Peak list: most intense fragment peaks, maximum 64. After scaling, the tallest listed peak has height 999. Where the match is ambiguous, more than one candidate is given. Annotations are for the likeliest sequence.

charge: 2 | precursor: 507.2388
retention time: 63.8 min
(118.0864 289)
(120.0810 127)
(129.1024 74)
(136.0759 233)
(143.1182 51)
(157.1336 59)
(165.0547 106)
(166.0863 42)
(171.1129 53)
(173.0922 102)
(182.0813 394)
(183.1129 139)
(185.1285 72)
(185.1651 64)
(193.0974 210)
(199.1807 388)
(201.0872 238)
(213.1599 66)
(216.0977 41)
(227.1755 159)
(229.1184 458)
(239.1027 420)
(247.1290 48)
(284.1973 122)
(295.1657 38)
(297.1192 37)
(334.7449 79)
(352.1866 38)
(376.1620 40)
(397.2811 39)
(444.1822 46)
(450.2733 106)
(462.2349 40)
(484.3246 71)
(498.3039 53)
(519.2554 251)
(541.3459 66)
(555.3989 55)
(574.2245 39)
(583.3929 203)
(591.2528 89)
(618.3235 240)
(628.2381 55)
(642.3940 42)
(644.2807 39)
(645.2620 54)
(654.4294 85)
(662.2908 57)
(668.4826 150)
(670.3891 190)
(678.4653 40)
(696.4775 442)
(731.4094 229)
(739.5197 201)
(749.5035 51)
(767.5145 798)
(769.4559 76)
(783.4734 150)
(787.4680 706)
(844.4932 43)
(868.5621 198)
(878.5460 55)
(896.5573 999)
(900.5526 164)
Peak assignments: 182.0813 y(1), 239.1027 y(2), 352.1866 y(3), 216.0977 b(2), 444.1822 b(4), 591.2528 b(5), 662.2908 b(6), 574.2245 b(5)-NH3, 644.2807 b(6)-H2O, 645.2620 b(6)-NH3, 120.0810 F immonium, 136.0759 Y immonium
Leading candidate: SQNNFALGY [almost certain]
Modifications: none; Elemental formula: C45H64N12O15; Precursor error: +1.6 ppm; Share of listed intensity explained: 15%; Bond coverage: 6 of 8; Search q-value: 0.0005; Organism: Homo sapiens; Order not fixed by the main ion series: S1-Q2
Likely interfering peptide: LLTRVIAEV (2+, m/z 507.32): 118.0864 y(1), 227.1755 b(2), 247.1290 y(2), 484.3246 b(4), 583.3929 b(5), 696.4775 b(6), 767.5145 b(7), 787.4680 y(7), 896.5573 b(8), 900.5526 y(8)

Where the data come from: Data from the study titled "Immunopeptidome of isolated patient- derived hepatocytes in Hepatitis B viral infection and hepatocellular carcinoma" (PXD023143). Organism of origin: Homo sapiens. Sample conditions: extract: HLA-I bound peptides (immunoprecipitation). There was no protease digestion in this experiment. The peptide ions were fragmented by HCD; the mass spectrometer was Orbitrap Fusion Lumos.